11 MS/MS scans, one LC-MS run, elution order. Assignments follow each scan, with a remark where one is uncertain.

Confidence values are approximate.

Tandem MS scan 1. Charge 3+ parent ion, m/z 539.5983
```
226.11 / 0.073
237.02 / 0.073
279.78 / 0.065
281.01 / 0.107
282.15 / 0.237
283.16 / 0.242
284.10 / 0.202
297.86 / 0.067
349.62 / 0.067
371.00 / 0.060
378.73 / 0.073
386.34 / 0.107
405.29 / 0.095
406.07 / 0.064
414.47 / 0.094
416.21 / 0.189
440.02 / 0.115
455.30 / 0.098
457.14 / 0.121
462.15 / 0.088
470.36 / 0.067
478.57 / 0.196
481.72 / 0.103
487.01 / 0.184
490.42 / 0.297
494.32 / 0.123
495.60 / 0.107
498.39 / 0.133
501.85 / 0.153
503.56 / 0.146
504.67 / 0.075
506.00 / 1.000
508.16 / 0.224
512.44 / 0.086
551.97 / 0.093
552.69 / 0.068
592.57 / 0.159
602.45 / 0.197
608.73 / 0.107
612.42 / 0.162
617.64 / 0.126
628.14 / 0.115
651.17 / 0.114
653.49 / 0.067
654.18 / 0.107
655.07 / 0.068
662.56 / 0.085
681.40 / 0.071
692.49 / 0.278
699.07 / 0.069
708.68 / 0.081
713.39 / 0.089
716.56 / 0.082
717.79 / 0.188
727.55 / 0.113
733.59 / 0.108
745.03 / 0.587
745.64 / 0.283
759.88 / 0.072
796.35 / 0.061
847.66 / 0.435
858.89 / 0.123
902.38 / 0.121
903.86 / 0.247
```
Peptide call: KSEEQIGETHETTK (prob. 99%)
Formula: C66H109N19O28
Precursor mass error: +2.5 ppm
Protein's organism: Bos taurus
Assignments:
902.38  y(8)
508.16  y(9)^2
745.03  y(13)^2
602.45  b(5)
501.85  b(9)^2

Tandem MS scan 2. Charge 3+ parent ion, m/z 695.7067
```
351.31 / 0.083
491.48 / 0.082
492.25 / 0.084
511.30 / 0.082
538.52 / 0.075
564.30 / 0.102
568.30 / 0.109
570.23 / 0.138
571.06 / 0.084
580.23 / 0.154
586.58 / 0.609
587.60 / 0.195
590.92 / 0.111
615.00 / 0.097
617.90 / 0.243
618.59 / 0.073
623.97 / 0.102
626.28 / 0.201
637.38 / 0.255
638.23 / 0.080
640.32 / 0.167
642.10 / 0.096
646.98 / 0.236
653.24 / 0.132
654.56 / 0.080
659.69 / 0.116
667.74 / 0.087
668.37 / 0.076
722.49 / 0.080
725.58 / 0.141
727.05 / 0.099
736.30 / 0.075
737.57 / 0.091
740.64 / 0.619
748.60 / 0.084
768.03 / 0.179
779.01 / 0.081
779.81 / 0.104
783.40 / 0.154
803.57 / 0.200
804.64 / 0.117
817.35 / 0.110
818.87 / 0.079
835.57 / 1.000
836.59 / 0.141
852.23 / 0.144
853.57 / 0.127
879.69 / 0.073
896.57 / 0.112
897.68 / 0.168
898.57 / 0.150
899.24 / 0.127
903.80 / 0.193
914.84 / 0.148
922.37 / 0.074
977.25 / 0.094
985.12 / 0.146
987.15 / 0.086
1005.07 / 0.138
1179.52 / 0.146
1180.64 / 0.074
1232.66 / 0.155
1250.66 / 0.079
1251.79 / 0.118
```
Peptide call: EAQAEKQEPPAAPTPPPAKK (prob. 90%)
Formula: C92H149N25O30
Precursor mass error: +3.9 ppm
Protein's organism: Bos taurus
Assignments:
637.38  y(6)
835.57  y(8)
779.01  y(15)^2
1179.52  b(11)
1250.66  b(12)
626.28  b(12)^2
511.30  b(5)-H2O
640.32  b(6)-NH3
586.58  y(12)^2 or y(17)^3
638.23  y(6)+i
836.59  y(8)+i
1180.64  b(11)+i

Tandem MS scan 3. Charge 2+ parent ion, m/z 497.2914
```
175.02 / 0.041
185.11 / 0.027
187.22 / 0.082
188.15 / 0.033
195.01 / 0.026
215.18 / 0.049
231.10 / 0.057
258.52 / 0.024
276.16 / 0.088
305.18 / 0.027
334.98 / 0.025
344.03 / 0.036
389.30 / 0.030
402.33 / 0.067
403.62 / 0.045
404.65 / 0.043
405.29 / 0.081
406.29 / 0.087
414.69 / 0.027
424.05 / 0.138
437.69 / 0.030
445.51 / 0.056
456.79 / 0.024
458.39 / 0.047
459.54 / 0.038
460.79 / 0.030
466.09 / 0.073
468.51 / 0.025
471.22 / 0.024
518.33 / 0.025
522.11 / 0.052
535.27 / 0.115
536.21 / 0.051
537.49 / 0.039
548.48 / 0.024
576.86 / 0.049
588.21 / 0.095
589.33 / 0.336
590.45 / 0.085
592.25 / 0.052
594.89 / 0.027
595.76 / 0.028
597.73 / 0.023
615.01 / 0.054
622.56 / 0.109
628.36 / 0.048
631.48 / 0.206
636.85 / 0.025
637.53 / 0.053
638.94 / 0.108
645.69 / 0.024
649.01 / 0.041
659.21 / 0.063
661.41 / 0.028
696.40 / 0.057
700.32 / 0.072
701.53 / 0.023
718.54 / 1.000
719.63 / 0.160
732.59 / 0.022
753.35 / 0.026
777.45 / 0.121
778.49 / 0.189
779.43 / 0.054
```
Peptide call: FKSLNKEK (prob. 95%)
Formula: C45H76N12O13
Precursor mass error: +2.8 ppm
Protein's organism: Bos taurus
Assignments:
518.33  y(4)
631.48  y(5)
718.54  y(6)
424.05  y(7)^2
590.45  b(5)
458.39  b(4)-H2O
276.16  y(2) or b(2)
719.63  y(6)+i

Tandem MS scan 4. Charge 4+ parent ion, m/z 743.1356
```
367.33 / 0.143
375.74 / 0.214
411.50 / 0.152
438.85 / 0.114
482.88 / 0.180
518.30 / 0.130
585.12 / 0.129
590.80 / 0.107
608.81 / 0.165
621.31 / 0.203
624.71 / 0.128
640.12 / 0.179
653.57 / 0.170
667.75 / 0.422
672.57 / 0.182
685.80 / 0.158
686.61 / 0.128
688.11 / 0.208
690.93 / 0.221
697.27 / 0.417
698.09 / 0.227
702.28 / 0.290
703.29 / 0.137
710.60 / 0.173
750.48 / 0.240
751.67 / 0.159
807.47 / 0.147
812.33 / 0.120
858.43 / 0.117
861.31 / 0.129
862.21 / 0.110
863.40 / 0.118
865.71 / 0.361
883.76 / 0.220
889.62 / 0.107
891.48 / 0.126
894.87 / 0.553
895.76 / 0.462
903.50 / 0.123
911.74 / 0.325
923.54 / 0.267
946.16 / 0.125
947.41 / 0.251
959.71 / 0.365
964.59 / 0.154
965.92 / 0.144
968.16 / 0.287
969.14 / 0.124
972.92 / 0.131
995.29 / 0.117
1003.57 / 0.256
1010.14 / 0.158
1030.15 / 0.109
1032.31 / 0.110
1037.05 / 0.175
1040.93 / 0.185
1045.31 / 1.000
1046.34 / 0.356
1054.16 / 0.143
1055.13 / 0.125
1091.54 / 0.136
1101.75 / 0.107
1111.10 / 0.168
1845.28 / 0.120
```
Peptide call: LATPEDKQDVDKQYVGFATLPNQVHR (prob. 90%)
Formula: C131H205N37O42
Precursor mass error: +3.0 ppm
Protein's organism: Bos taurus
Assignments:
653.57  y(5)
750.48  y(6)
375.74  y(6)^2
863.40  y(7)
964.59  y(8)
482.88  y(8)^2
518.30  y(9)^2
865.71  b(15)^2
894.87  b(16)^2
968.16  b(17)^2
1003.57  b(18)^2
1054.16  b(19)^2
1045.31  b(19)-H2O^2
1101.75  b(20)-H2O^2

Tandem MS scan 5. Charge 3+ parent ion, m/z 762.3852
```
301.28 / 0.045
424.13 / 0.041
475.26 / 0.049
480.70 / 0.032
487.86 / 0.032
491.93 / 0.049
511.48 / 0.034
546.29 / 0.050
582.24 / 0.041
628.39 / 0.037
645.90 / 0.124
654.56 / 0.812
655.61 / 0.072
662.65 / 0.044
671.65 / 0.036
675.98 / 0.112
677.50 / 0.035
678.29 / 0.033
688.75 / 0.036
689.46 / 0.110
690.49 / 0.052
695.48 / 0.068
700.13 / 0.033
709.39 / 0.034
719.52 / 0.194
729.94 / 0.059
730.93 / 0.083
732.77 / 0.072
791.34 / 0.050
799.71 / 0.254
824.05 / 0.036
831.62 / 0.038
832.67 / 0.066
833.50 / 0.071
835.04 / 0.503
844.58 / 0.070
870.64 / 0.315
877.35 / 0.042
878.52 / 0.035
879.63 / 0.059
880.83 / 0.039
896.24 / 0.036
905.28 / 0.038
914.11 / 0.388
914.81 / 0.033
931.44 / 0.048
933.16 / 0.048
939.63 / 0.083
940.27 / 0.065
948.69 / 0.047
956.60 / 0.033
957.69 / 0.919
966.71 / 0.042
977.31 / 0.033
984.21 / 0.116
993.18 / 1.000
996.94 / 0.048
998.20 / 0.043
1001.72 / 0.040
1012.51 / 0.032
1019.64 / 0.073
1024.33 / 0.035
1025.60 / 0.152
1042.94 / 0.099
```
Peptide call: SNVASSAAC(+57.02)SSASSLGLGLAYRR (prob. 99%)
Formula: C93H157N31O34S
Precursor mass error: +4.7 ppm
Protein's organism: Bos taurus
Assignments:
675.98  y(13)^2
799.71  y(15)^2
835.04  y(16)^2
870.64  y(17)^2
914.11  y(18)^2
957.69  y(19)^2
993.18  y(20)^2
1042.94  y(21)^2
301.28  b(3)
546.29  b(6)
984.21  y(20)-H2O^2
689.46  y(21)-H2O^3
719.52  y(14)^2 or b(16)^2

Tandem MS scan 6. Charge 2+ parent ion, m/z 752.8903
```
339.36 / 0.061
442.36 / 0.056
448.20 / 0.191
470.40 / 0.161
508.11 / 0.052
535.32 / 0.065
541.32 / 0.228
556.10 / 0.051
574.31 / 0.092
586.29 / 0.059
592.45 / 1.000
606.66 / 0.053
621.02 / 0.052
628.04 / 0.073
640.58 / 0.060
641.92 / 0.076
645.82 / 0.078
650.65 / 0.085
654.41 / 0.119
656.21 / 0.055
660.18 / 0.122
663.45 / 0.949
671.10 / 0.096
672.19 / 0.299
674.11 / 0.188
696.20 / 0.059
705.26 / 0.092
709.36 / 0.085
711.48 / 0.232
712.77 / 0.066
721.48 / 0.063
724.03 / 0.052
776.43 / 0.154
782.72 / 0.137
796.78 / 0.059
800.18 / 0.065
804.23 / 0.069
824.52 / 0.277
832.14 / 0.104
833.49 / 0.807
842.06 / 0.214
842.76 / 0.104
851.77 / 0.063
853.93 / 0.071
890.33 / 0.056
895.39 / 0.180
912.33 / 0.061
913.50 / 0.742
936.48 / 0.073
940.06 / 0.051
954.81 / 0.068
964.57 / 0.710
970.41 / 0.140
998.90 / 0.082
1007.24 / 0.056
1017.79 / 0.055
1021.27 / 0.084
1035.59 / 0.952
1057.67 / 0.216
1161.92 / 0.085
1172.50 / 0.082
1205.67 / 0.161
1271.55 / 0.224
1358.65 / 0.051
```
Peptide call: ADIGIAMGIAGSDVSK (prob. 99%)
Formula: C63H109N17O23S
Precursor mass error: +3.8 ppm
Assignments:
448.20  y(4)
535.32  y(5)
592.45  y(6)
663.45  y(7)
776.43  y(8)
833.49  y(9)
964.57  y(10)
1035.59  y(11)
1205.67  y(13)
660.18  y(14)^2
470.40  b(5)
541.32  b(6)
672.19  b(7)
913.50  b(10)
970.41  b(11)
1057.67  b(12)
1172.50  b(13)
1271.55  b(14)
1358.65  b(15)
574.31  y(6)-H2O
339.36  b(4)-H2O
654.41  b(7)-H2O
711.48  b(8)-H2O
824.52  b(9)-H2O
895.39  b(10)-H2O
442.36  a(5)

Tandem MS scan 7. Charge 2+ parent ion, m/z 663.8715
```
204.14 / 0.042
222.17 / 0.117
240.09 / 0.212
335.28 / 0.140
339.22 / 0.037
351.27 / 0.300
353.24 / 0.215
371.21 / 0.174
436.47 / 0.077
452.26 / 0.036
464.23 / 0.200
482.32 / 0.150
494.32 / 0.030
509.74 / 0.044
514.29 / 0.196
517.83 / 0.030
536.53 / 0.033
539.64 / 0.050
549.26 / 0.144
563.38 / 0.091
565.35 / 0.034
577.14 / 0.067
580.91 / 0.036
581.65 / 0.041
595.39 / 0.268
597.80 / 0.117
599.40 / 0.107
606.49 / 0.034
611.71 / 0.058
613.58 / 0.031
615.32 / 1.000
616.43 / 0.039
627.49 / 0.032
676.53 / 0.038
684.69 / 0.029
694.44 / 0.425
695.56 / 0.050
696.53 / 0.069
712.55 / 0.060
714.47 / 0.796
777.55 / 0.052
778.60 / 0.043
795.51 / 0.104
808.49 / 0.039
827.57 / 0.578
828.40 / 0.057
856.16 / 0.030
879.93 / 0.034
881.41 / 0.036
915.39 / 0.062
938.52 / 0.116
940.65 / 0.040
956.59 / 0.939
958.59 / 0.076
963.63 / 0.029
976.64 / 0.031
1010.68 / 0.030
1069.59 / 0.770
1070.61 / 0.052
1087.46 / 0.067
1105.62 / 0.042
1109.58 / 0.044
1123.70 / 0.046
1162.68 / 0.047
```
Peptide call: EKIELVTYFGK (prob. 99%)
Formula: C63H99N13O18
Precursor mass error: +4.0 ppm
Protein's organism: Bos taurus
Assignments:
204.14  y(2)
351.27  y(3)
514.29  y(4)
615.32  y(5)
714.47  y(6)
827.57  y(7)
956.59  y(8)
1069.59  y(9)
599.40  y(10)^2
371.21  b(3)
712.55  b(6)
976.64  b(8)
1123.70  b(9)
938.52  y(8)-H2O
240.09  b(2)-H2O
353.24  b(3)-H2O
482.32  b(4)-H2O
595.39  b(5)-H2O
694.44  b(6)-H2O
795.51  b(7)-H2O
958.59  b(8)-H2O
1105.62  b(9)-H2O
1162.68  b(10)-H2O
616.43  y(5)+i
828.40  y(7)+i
1070.61  y(9)+i

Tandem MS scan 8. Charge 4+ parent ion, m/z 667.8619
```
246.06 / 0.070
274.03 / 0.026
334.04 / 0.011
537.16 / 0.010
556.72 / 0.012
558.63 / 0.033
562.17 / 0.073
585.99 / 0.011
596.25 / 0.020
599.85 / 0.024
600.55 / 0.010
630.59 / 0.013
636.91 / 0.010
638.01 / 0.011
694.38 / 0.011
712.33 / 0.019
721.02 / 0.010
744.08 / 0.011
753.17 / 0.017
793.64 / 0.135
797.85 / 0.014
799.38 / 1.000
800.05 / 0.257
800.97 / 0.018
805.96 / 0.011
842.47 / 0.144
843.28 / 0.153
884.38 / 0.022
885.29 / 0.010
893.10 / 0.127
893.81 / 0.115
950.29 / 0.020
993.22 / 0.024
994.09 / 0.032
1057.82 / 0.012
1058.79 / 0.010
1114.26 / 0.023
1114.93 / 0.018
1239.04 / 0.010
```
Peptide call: C(+57.02)IPALESITPANEDQKTGIEIIKK (prob. 90%)
Formula: C116H198N30O39S
Precursor mass error: +1.2 ppm
Protein's organism: Bos taurus
Assignments:
842.47  y(15)^2
562.17  y(15)^3
893.10  y(16)^2
993.22  y(18)^2
1114.26  y(20)^2
799.38  y(22)^3
274.03  b(2)
246.06  a(2)
793.64  y(14)^2 or y(22)-NH3^3

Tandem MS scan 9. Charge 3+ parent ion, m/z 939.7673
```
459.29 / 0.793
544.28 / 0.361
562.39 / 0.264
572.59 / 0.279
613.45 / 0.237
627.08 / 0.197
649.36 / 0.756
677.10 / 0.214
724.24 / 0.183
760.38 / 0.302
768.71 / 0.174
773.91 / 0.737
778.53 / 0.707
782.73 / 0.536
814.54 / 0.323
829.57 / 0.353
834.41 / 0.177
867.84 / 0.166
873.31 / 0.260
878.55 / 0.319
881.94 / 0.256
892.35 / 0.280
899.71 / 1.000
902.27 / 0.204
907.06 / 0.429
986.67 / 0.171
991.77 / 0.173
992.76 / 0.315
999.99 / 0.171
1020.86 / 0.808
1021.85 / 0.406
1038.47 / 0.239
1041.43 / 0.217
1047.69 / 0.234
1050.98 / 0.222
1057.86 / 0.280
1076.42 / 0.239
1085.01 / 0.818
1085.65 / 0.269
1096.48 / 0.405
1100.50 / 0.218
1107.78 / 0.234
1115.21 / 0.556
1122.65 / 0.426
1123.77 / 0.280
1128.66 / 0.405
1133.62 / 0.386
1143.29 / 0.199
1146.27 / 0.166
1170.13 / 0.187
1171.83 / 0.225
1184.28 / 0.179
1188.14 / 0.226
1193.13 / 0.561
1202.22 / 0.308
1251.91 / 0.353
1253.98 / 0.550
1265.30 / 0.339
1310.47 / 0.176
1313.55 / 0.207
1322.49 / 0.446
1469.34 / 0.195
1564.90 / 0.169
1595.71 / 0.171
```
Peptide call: GREADMPDEVNIDELLELESEEER (prob. 90%)
Formula: C115H185N31O49S
Precursor mass error: +5.1 ppm
Protein's organism: Bos taurus
Assignments:
562.39  y(4)
649.36  y(5)
778.53  y(6)
1133.62  y(9)
1100.50  b(10)
899.71  b(16)^2
1020.86  b(18)^2
1085.01  b(19)^2
1128.66  b(20)^2
1193.13  b(21)^2
1322.49  b(23)^2
1184.28  b(21)-H2O^2

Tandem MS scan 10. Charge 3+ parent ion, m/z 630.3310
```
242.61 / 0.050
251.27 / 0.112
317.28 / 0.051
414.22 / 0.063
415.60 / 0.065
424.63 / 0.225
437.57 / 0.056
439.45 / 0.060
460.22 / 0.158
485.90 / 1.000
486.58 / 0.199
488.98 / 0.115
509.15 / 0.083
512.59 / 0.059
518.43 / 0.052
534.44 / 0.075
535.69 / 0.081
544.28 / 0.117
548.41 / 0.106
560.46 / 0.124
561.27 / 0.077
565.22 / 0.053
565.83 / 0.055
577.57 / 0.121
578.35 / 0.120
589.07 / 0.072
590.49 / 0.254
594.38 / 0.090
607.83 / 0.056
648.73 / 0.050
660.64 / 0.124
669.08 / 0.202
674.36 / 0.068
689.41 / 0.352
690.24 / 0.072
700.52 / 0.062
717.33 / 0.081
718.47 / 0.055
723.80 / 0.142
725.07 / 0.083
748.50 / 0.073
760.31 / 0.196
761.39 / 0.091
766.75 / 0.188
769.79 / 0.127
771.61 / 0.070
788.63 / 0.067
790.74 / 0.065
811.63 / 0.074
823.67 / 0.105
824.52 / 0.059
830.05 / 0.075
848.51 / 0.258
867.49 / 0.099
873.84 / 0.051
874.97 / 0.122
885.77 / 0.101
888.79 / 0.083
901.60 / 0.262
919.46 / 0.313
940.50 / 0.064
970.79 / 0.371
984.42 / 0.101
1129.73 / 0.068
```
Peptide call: EMVFEVLAPLAENDAIK (prob. 90%)
Formula: C85H137N19O27S
Precursor mass error: +3.2 ppm
Protein's organism: Bos taurus
Assignments:
560.46  y(5)
689.41  y(6)
760.31  y(7)
437.57  y(8)^2
970.79  y(9)
485.90  y(9)^2
848.51  b(7)
919.46  b(8)
460.22  b(8)^2
509.15  b(9)^2
1129.73  b(10)
717.33  b(6)-H2O
901.60  b(8)-H2O
690.24  y(6)+i
761.39  y(7)+i

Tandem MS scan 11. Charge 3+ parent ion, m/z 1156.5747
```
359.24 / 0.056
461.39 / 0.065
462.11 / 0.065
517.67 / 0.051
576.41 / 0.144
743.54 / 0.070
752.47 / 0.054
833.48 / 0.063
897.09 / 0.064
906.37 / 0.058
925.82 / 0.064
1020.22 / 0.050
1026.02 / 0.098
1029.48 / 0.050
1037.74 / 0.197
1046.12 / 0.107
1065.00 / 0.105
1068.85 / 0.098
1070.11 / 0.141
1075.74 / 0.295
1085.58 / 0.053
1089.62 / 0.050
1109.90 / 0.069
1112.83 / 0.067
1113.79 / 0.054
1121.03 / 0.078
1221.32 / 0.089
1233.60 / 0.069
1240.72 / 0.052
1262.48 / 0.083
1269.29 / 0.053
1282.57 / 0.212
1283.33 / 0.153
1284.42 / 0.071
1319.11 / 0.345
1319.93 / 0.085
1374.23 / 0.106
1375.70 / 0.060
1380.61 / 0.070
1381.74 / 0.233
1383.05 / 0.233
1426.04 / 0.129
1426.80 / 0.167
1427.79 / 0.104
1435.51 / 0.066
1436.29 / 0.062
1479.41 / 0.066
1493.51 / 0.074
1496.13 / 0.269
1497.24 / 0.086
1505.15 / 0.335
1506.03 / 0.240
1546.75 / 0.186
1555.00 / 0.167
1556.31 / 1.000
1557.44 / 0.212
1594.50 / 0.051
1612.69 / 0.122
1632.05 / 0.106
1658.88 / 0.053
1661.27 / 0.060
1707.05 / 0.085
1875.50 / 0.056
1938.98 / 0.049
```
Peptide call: QGTPVEIEAVKPVDMGGDEPKEQVAASESERGK (prob. 60%)
Assignments:
576.41  y(5)
1109.90  y(21)^2
1493.51  y(28)^2
1089.62  b(21)^2
1555.00  b(30)^2

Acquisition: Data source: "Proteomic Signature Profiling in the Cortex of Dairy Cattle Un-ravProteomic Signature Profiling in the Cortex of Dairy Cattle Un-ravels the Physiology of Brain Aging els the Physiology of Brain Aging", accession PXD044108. The analysed material came from Bos taurus. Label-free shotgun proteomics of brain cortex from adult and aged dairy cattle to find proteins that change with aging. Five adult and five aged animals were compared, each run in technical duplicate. Conditions of this sample: material: brain cortex; health: healthy; treatment: aged (16-24 years). Protease: trypsin. Acquired on LTQ Orbitrap with CID. Fragment masses are of low resolution, good to about 0.5 m/z.